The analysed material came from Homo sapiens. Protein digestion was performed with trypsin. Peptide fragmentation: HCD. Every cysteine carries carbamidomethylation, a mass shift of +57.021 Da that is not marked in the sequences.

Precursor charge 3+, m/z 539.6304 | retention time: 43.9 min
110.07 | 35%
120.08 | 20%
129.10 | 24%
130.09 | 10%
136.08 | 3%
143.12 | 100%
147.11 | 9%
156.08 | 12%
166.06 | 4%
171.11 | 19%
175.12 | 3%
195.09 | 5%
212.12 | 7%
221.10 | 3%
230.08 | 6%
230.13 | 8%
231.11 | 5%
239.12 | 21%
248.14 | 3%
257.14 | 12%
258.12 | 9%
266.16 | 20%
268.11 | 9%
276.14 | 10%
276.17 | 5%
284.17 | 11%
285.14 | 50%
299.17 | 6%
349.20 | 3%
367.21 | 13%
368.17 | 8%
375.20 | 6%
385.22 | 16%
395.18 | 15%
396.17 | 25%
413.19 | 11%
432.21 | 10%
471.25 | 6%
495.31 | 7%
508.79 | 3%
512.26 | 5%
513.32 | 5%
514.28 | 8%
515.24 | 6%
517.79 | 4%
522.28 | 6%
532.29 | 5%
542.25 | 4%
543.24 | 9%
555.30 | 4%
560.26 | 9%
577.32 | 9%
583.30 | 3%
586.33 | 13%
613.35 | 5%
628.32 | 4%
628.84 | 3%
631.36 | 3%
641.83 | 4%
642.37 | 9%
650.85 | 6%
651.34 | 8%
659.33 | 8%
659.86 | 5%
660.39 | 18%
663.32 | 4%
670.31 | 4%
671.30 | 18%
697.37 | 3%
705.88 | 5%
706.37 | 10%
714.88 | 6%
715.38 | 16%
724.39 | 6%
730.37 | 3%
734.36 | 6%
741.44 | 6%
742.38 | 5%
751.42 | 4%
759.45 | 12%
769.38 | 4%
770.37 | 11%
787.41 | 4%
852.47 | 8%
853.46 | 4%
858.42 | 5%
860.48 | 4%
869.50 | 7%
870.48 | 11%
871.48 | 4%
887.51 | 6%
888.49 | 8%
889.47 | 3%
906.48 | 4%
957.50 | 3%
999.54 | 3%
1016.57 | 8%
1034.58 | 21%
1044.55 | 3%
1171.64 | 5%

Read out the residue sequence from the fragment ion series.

The 3+ precursor at m/z 539.6304 corresponds to a neutral mass of 1615.869 Da.

y series, read from the C-terminus, beginning at water plus a proton (19.018):
y1 147.11: +128.09 = K
y2 284.17: +137.06 = H
y3 385.22: +101.05 = T
y4 513.32: +128.10 = K
y5 660.39: +147.07 = F
y6 759.45: +99.06 = V
y7 887.51: +128.06 = Q
y8 1034.58: +147.07 = F
y9 1171.64: +137.06 = H
MH+ minus the last y ion: 445.24 = residues not identified by this step

Starting from a proton (1.007), the b series reads from the N-terminus:
b2 171.11: +170.10 = possibly A + V, or G + L/I
b3 299.17: +128.06 = Q
b5 583.30: +284.13 = possibly F + H
b6 730.37: +147.07 = F
b7 858.42: +128.05 = Q
b8 957.50: +99.08 = V

Across the two ladders, b 299.17 to the complement of y 1171.64: 147.07 = F

These steps get as far as [170.10 Da]QFHFQVFKTHK, leaving the gaps open.

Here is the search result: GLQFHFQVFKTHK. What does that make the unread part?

GL weighs 170.106, for the gap of 170.10.
The whole peptide comes to 1615.862 Da, against 1615.869 measured.

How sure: 0.99
Peak labels: {"147.11": "y1", "284.17": "y2", "385.22": "y3", "513.32": "y4", "660.39": "y5", "759.45": "y6", "887.51": "y7", "1034.58": "y8", "517.79": "y8++", "1171.64": "y9", "586.33": "y9++", "659.86": "y10++", "171.11": "b2", "299.17": "b3", "583.30": "b5", "730.37": "b6", "858.42": "b7", "957.50": "b8", "129.10": "y1-H2O", "130.09": "y1-NH3", "266.16": "y2-H2O", "367.21": "y3-H2O", "495.31": "y4-H2O", "642.37": "y5-H2O", "741.44": "y6-H2O", "869.50": "y7-H2O", "870.48": "y7-NH3", "1016.57": "y8-H2O", "508.79": "y8-H2O++", "577.32": "y9-H2O++", "714.88": "y11-H2O++", "715.38": "y11-NH3++", "143.12": "a2", "555.30": "a5", "221.10": "internal-TH-H2O", "239.12": "internal-TH", "248.14": "internal-QF-CO", "276.14": "internal-QF", "276.17": "internal-FK", "285.14": "internal-FH", "375.20": "internal-FQV", "413.19": "internal-QFH", "432.21": "internal-FHF", "512.26": "internal-HFQV", "560.26": "internal-QFHF", "110.07": "immonium H", "120.08": "immonium F"}